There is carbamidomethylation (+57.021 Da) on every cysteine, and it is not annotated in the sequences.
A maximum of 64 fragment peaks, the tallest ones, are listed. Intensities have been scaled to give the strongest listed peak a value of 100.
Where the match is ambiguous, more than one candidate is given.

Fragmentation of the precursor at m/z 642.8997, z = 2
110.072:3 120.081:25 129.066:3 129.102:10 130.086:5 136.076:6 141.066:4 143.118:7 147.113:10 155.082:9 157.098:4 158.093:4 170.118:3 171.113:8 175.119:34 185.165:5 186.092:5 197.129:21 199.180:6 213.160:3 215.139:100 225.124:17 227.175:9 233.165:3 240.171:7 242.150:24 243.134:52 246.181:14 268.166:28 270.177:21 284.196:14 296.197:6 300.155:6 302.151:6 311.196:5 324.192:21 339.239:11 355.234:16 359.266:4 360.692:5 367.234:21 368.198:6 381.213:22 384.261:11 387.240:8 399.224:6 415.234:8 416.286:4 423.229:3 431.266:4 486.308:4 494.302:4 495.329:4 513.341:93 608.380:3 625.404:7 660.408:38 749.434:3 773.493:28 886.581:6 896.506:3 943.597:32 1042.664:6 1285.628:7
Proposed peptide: ELVGLLFPGIVK 99%
Calculated mass: 1283.7853 Da | Mass error: -0.4 ppm | Measured neutral mass: 1283.785 Da | Order not fixed by the main ion series: E1-L2
Peak identities: 120.08 is F immonium, 129.10 is y(1)-18, 130.09 is y(1)-17, 143.12 is internal-GL-28, 147.11 is y(1), 155.08 is internal-PG, 157.10 is internal-VG, 171.11 is internal-GL, 185.17 is internal-LV-28, 199.18 is internal-LL-28, 213.16 is internal-LV, 215.14 is a(2), 225.12 is b(2)-18, 227.18 is internal-LL, 243.13 is b(2), 246.18 is y(2), 268.17 is internal-PGI, 284.20 is internal-GLL, 302.15 is internal-FPG, 324.19 is b(3)-18, 359.27 is y(3), 367.23 is internal-PGIV, 381.21 is b(4)-18, 399.22 is b(4), 415.23 is internal-LFPG, 416.29 is y(4), 431.27 is internal-GLLF, 494.30 is b(5)-18, 513.34 is y(5), 660.41 is y(6), 773.49 is y(7), 886.58 is y(8), 943.60 is y(9), 1042.66 is y(10)

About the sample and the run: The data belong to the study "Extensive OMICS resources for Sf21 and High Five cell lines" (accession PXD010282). Species in the dataset: Spodoptera frugiperda and Trichoplusia ni. Experimental condition: strain: Sf21; material: cells; extract: tryptic peptides, high pH reversed-phase prefractionated; method: MaxQuant Andromeda peak list, HCD FTMS. Digestion enzyme: trypsin. Multiply charged fragments may be listed at their singly charged m/z, since the data were charge-deconvoluted.